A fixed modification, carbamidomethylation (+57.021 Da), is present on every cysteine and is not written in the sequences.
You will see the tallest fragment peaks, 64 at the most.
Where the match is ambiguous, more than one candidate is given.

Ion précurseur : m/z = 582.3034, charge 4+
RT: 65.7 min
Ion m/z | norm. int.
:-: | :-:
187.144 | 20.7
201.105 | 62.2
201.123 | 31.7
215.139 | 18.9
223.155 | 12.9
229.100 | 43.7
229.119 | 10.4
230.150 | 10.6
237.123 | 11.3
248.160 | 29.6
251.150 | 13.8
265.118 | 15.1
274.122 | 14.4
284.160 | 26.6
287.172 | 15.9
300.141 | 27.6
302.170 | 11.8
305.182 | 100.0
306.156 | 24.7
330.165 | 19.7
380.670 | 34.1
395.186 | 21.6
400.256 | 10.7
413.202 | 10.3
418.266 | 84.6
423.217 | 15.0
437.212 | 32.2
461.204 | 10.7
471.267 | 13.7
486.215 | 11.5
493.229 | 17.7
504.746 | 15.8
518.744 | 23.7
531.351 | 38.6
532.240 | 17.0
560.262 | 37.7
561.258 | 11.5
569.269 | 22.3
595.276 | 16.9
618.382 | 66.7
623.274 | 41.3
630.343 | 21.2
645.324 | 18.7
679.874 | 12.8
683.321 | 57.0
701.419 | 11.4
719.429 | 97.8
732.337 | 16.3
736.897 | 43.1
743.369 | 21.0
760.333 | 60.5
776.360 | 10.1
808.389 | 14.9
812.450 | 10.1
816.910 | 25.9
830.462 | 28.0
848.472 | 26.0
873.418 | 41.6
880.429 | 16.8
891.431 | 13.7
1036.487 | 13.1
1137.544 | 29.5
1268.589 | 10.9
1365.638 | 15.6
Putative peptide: PMAWHHIYTLDLETSLLGTK
Estimated confidence: 99%
Competing matches: none
Formula: C107H164N26O30S; Calculated monoisotopic mass: 2325.1827 Da; Precursor error: +0.8 ppm; Share of listed intensity explained: 78%; Bond coverage: 16 of 19; From protein: EF-hand domain-containing protein (LMXM_24_1560, E9AX01); Location: 46-65; Organism: Leishmania mexicana; Neutral mass: 2325.184 Da; Order not shown by the fragments: P1-M2, L10-D11, T19-K20
Interpreted peaks: int(TL-CO) 187.144 | a2 201.105 | y4-NH3^2 201.123 | int(TL) 215.139 | int(HI-CO) 223.155 | b2 229.100 | int(LD) 229.119 | y2-H2O 230.150 | int(YT-CO) 237.123 | y2 248.160 | int(HI) 251.150 | int(YT) 265.118 | int(TSL-H2O) 284.160 | y3-H2O 287.172 | b3 300.141 | int(TSL) 302.170 | y3 305.182 | int(TLD) 330.165 | b6^2 380.670 | y4-H2O 400.256 | y4 418.266 | b7^2 437.212 | int(WHH) 461.204 | b4 486.215 | int(YTLD) 493.229 | b8^2 518.744 | y5 531.351 | int(AWHH) 532.240 | b9-H2O^2 560.262 | b9^2 569.269 | a5 595.276 | y6 618.382 | b5 623.274 | b11^2 683.321 | y7-H2O 701.419 | y7 719.429 | a6 732.337 | b6 760.333 | y8-H2O 830.462 | y8 848.472 | b7 873.418 | b8 1036.487 | b11 1365.638

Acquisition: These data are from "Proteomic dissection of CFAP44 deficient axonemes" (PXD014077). The sample originates from Leishmania mexicana MHOM/GT/2001/U1103. Recorded for this sample: strain: MHOM/GT/2001/U1103 Cas9 T7; material: flagellar skeletons (axonemes) of promastigotes; genotype: parental (Cas9 T7); extract: detergent- and salt-insoluble flagellar skeleton fraction. Digestion: trypsin. How were the spectra acquired? On Q Exactive, using HCD.